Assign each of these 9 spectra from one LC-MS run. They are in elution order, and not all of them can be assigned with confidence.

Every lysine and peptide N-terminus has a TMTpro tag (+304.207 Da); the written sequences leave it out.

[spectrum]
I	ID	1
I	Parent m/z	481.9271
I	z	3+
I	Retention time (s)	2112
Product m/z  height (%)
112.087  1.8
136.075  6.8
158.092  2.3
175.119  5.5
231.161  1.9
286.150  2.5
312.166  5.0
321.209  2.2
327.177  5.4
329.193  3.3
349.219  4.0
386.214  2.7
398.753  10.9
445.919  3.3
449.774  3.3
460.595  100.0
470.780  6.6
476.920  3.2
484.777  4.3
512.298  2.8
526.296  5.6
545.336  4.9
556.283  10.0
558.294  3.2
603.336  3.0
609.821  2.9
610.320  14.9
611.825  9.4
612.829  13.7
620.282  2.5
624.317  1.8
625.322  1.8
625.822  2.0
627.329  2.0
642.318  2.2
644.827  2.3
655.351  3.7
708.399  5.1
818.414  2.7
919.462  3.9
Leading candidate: RTYVGSM[Oxidation]PGR (confidence 99%)
Protein: Lon protease homolog 2, peroxisomal (LONP2, Q86WA8); Taxon: Homo sapiens; Residues whose order the peaks leave open: T2-V4, G5-S6, P8-G9
Ions assigned:
| m/z | ion |
|---|---|
| 460.595 | precursor-CH4SO+++ |
| 556.283 | y6-CH4SO |
| 136.075 | Y immonium |
| 175.119 | y1 |
| 708.399 | b3-NH3 |
| 312.166 | y3-NH3 |
| 545.336 | b2-NH3 |
| 484.777 | b6++ |
| 919.462 | y9-CH4SO |
| 655.351 | y7-CH4SO |
| 329.193 | y3 |
| 558.294 | b7++ |
| 818.414 | y8-CH4SO |
| 620.282 | y6 |
| 158.092 | y1-NH3 |
| 231.161 | b1++ |
| 112.087 | R-NH3 immonium |

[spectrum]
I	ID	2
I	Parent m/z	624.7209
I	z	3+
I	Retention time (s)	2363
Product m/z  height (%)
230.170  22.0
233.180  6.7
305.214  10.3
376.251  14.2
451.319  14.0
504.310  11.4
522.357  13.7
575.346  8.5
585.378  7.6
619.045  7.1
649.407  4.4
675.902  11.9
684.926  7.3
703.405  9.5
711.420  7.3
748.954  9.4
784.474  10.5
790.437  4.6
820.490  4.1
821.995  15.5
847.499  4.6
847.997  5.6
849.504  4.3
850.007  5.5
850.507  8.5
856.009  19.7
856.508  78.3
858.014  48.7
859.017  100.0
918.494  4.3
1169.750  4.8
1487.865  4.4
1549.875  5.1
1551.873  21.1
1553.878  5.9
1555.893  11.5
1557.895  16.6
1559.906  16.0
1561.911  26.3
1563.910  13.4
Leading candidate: AQAQSQKAK (confidence 99%)
Protein: Large ribosomal subunit protein eL34 (RPL34, P49207); Taxon: Homo sapiens; Residues whose order the peaks leave open: none
Ions assigned:
| m/z | ion |
|---|---|
| 376.251 | b1 |
| 451.319 | y1 |
| 522.357 | y2 |
| 675.902 | b7++ |
| 504.310 | b2 |
| 305.214 | whole tag |
| 703.405 | b4 |
| 748.954 | y8++ |
| 575.346 | b3 |
| 585.378 | y5++ |
| 711.420 | b8++ |
| 684.926 | y7++ |
| 619.045 | precursor-NH3+++ |
| 1169.750 | y5 |
| 790.437 | b5 |
| 649.407 | y6++ |
| 918.494 | b6 |

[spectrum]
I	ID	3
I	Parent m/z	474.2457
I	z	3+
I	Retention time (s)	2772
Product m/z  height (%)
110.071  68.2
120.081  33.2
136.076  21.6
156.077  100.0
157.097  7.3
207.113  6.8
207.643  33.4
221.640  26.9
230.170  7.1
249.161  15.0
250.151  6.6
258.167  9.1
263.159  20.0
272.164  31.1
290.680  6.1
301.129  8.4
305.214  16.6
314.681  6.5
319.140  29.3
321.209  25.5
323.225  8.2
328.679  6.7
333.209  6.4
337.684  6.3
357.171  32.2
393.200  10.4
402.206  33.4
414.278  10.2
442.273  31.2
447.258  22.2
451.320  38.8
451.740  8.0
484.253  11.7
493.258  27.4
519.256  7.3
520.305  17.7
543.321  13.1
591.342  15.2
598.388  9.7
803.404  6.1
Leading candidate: no peptide assigned

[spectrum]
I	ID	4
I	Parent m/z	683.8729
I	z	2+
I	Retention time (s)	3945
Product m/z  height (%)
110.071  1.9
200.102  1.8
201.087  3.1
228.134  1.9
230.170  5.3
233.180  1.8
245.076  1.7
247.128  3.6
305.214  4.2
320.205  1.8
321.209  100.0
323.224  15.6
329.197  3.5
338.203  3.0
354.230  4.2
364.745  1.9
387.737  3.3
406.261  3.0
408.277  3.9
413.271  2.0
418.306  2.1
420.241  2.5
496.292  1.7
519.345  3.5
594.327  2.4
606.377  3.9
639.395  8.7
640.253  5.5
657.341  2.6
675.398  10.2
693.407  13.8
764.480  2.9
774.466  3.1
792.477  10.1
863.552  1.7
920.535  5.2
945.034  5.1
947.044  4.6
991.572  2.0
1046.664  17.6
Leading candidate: unknown

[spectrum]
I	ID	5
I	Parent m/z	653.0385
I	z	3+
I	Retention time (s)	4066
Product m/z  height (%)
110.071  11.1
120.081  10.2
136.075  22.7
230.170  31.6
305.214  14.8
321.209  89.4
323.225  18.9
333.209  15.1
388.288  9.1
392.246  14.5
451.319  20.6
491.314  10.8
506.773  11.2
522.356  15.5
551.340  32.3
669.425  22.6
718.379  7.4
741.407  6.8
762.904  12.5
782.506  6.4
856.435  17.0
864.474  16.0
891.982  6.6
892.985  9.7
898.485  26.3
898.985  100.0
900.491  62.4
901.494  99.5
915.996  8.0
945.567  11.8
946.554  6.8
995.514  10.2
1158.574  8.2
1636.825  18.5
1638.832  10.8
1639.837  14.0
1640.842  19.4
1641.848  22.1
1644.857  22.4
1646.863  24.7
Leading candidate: SVYSDRYIFAK (confidence 99%)
Protein: Deoxyguanosine kinase, mitochondrial (DGUOK, Q16854); Taxon: Homo sapiens; Residues whose order the peaks leave open: Y3-S4
Ions assigned:
| m/z | ion |
|---|---|
| 551.340 | y6++ |
| 136.075 | Y immonium |
| 669.425 | y3 |
| 451.319 | y1 |
| 856.435 | b5 |
| 522.356 | y2 |
| 305.214 | whole tag |
| 392.246 | b1 |
| 945.567 | y5 |
| 506.773 | b6++ |
| 491.314 | b2 |
| 995.514 | b6-NH3 |
| 120.081 | F immonium |
| 1158.574 | b7-NH3 |
| 718.379 | b9++ |
| 741.407 | b4 |
| 782.506 | y4 |

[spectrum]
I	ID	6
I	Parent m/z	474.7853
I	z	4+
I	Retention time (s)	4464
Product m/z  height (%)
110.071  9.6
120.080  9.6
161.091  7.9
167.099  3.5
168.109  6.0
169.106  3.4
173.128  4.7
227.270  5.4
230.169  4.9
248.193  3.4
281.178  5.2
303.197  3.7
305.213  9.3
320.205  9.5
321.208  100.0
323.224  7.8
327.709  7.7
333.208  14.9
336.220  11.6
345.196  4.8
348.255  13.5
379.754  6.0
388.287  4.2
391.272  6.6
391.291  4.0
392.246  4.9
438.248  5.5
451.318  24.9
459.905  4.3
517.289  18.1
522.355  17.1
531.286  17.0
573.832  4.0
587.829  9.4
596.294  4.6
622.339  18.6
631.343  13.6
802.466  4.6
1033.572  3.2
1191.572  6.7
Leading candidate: no peptide assigned

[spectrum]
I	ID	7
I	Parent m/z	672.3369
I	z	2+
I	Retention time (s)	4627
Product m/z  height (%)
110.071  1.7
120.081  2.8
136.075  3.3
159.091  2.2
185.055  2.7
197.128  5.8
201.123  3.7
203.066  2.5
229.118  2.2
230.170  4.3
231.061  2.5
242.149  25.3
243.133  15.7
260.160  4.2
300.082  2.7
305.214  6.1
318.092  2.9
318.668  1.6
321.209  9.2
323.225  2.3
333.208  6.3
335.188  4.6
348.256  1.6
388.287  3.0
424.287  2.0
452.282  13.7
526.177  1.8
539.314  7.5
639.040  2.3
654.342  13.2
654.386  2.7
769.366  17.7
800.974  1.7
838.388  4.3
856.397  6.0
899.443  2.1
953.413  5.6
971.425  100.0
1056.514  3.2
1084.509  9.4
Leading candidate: no reliable match

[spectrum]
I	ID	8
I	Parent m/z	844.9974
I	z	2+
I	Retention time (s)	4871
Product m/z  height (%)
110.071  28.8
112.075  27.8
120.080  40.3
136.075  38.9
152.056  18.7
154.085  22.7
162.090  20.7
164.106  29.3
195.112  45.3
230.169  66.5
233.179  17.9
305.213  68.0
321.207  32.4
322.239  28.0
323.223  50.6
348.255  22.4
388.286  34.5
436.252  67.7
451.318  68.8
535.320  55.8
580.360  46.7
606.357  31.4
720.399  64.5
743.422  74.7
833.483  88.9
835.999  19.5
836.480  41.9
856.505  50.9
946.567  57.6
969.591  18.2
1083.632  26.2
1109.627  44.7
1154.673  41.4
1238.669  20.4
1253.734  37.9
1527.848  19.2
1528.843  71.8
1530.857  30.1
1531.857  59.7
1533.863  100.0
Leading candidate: no confident match

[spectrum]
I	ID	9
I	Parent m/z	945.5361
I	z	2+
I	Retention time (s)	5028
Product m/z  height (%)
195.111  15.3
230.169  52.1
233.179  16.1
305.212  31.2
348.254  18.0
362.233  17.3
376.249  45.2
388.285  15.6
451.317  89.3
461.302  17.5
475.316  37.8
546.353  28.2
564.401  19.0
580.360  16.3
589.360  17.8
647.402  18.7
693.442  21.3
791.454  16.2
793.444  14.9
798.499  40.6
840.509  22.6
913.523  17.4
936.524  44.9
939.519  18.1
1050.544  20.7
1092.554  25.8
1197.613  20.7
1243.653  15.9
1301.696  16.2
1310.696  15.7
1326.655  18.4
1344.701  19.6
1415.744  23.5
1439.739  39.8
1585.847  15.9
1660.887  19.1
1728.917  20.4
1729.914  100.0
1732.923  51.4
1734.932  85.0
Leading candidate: GVQGFQEFLEK (confidence 99%)
Protein: Constitutive coactivator of PPAR-gamma-like protein 2 (FAM120C, Q9NX05); Taxon: Homo sapiens; Residues whose order the peaks leave open: G4-F5, Q6-E7
Ions assigned:
| m/z | ion |
|---|---|
| 451.317 | y1 |
| 936.524 | precursor-H2O++ |
| 1439.739 | b10 |
| 305.212 | whole tag |
| 840.509 | y4 |
| 693.442 | y3 |
| 1050.544 | b7 |
| 1197.613 | b8 |
| 589.360 | b3 |
| 461.302 | b2 |
| 362.233 | b1 |
| 580.360 | y2 |
| 1301.696 | y8 |
| 1310.696 | b9 |
| 793.444 | b5 |

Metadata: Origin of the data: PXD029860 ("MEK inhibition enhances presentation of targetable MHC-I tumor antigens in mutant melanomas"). Sample origin: Homo sapiens. The study asks how MEK inhibition changes the repertoire of MHC-I-presented peptides in NRAS or BRAF mutant melanoma cell lines. Quantitative immunopeptidomics, with ubiquitination and protein expression profiling, compared MEK inhibitor-treated cells with controls to find upregulated tumor antigens that can then be targeted with pMHC-specific T cell engagers and antibody drug conjugates. Experimental condition: strain: SK-MEL-28; material: melanoma cells. Digestion protease: trypsin. Acquired on Orbitrap Exploris 480 with HCD.